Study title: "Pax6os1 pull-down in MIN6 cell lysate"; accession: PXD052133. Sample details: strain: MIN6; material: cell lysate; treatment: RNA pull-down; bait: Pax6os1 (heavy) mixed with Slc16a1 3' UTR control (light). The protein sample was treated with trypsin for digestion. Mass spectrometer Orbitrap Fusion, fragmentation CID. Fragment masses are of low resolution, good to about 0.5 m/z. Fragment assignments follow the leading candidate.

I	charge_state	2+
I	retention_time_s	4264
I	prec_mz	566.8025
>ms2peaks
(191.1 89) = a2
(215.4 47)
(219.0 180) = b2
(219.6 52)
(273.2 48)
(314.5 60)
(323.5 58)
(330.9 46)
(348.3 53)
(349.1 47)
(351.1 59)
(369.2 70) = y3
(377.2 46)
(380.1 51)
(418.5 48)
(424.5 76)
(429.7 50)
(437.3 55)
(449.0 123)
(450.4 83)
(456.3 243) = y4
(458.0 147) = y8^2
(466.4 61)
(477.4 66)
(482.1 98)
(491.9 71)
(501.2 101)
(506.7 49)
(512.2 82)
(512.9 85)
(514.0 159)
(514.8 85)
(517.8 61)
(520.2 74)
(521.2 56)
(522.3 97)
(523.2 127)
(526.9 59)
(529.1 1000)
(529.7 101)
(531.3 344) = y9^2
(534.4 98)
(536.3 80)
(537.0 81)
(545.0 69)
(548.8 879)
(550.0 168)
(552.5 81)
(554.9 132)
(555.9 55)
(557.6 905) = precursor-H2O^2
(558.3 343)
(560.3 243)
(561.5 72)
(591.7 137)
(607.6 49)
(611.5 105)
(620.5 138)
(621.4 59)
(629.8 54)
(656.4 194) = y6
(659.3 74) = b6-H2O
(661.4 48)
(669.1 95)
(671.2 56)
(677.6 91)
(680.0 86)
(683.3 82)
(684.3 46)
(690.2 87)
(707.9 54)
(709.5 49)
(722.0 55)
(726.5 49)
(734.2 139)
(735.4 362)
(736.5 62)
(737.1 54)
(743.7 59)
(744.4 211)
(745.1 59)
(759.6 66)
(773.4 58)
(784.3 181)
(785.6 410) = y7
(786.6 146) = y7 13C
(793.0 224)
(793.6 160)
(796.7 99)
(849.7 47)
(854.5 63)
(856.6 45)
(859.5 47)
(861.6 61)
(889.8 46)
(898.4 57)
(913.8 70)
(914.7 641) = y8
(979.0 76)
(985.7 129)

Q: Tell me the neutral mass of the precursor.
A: Taking the proton mass 1.00728 off the m/z and then multiplying by 2 gives 1131.590 Da.

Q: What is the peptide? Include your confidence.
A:
  AFEESLSTLK(+8.01) [99%]

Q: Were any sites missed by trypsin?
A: No site was missed.